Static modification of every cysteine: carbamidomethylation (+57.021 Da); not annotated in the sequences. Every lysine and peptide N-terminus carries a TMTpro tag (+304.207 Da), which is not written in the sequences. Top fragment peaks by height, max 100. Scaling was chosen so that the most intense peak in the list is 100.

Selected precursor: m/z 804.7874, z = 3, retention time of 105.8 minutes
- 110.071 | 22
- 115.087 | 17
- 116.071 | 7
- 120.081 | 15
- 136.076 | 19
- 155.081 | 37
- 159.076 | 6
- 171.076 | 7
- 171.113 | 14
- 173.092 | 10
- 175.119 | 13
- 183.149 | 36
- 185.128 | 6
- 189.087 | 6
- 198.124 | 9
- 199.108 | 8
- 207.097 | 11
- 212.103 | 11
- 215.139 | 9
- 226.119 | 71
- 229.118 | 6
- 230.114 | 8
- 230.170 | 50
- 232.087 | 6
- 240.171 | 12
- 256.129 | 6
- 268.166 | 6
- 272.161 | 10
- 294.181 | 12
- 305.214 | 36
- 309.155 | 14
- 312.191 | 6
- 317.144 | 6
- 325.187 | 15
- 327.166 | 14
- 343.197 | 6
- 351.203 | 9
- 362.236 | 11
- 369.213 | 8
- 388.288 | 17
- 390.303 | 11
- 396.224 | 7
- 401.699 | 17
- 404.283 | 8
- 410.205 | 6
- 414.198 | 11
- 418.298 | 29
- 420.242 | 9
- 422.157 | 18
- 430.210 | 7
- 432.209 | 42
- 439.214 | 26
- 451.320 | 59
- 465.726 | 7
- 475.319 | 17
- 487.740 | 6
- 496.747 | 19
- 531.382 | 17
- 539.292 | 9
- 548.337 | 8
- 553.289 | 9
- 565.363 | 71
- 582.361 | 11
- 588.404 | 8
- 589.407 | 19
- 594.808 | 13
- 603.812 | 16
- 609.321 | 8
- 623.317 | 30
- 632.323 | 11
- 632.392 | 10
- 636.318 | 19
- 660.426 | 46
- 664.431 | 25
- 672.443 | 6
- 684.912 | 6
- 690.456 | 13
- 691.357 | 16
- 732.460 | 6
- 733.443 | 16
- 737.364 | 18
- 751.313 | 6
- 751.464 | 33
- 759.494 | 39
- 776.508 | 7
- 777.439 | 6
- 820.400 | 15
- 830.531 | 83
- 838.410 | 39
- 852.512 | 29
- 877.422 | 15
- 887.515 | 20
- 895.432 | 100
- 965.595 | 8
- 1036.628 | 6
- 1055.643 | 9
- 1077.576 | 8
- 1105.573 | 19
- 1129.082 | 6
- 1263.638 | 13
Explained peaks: 451.320: y1 +K; 565.363: y2 +N; 664.431: y3 +V; 751.464: y4 +S; 852.512: y5 +T; 965.595: y6 +L; 1036.628: y7 +A; 636.318: b3 +SED; 737.364: b4 +T; 838.410: b5 +T; 895.432: b6 +G; 1105.573: b8 +PI; 1263.638: b10 +TG; 548.337: y2-NH3; 820.400: b5-H2O; 877.422: b6-H2O; 1077.576: a8; 256.129: int TGP; 268.166: int GPI; 272.161: int ITG; 294.181: int PIT-H2O; 312.191: int PIT; 343.197: int TGLA; 369.213: int TGPI; 305.214: cleaved tag
Proposed peptides:
  SEDTTGPITGLALTSVNK - almost certain, 99%
PTMs: only the fixed ones | Formula: C92[13C]14H180N22[15N]4O36 | Monoisotopic mass: 2411.3405 Da | Precursor error: -0.0 ppm | Explained intensity: 33% | Bond coverage: 13 of 17 | Protein match: Golgi-specific brefeldin A-resistance guanine nucleotide exchange factor 1 (GBF1, Q92538) | Neutral mass: 2411.340 Da | Residues whose order the peaks leave open: S1-D3, P7-I8, T9-G10

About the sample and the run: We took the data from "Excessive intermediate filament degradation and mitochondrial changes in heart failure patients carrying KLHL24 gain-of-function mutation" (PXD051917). The sample analysed here came from Homo sapiens. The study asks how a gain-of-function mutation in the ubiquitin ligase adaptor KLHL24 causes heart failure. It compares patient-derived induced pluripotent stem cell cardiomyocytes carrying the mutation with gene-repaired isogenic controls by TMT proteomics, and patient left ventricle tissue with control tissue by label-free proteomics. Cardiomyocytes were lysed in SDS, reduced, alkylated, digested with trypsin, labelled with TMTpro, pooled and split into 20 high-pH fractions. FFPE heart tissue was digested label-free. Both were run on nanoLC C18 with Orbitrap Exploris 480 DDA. Enzymatic digestion was performed using trypsin. Peptides were fragmented with HCD and the spectra were recorded on Orbitrap Exploris 480.